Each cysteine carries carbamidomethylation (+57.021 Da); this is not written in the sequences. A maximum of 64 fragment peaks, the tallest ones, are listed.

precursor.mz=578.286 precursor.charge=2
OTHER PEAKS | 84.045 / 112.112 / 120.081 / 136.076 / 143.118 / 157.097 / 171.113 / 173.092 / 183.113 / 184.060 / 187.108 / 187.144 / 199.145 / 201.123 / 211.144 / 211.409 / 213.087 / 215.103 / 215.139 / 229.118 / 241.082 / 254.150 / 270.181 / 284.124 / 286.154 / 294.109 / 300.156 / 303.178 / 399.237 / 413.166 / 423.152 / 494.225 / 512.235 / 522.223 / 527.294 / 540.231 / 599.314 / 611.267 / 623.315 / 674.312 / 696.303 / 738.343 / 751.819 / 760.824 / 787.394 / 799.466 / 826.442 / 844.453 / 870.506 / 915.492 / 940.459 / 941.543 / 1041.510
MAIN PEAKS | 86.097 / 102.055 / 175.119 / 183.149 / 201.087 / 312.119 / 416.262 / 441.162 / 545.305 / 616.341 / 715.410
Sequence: (pyro)-QEAEVAEIQR (confident)
PTMs: cyclisation to pyroglutamate on the N-terminus
Chemical formula: C48H78N14O19
Cleavages seen: 8 of 9
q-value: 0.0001
Precursor neutral mass: 1154.557 Da
Residues the ladder does not order: Q1-E2
Fragment assignments: 175.12 -> y1, 303.18 -> y2, 416.26 -> y3, 545.31 -> y4, 616.34 -> y5, 715.41 -> y6, 844.45 -> y7, 915.49 -> y8, 241.08 -> b2, 312.12 -> b3, 441.16 -> b4, 540.23 -> b5, 611.27 -> b6, 286.15 -> y2-NH3, 399.24 -> y3-NH3, 527.29 -> y4-H2O, 599.31 -> y5-NH3, 826.44 -> y7-H2O, 294.11 -> b3-H2O, 423.15 -> b4-H2O, 522.22 -> b5-H2O, 84.05 -> a1, 213.09 -> a2, 284.12 -> a3, 413.17 -> a4, 512.24 -> a5, 143.12 -> int VA-CO, 171.11 -> int VA, 173.09 -> int EA-CO, 201.09 -> int EA, 201.12 -> int EV-CO, 229.12 -> int EV, 300.16 -> int AEV, 86.10 -> Imm-L/I, 102.06 -> Imm-E

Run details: The origin of the sample is Synechocystis sp. PCC 6803 substr. GT-I. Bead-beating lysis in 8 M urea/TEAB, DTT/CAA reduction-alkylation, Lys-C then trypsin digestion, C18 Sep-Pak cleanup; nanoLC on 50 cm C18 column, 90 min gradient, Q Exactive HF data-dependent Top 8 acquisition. Sample details: strain: PCC 6803 substrain GT-I; material: cells; medium: BG-11; setting: turbidostat photobioreactor, artificial day-night light regime, 7% CO2. The peptides result from digestion with trypsin. Setup: Q Exactive HF, HCD.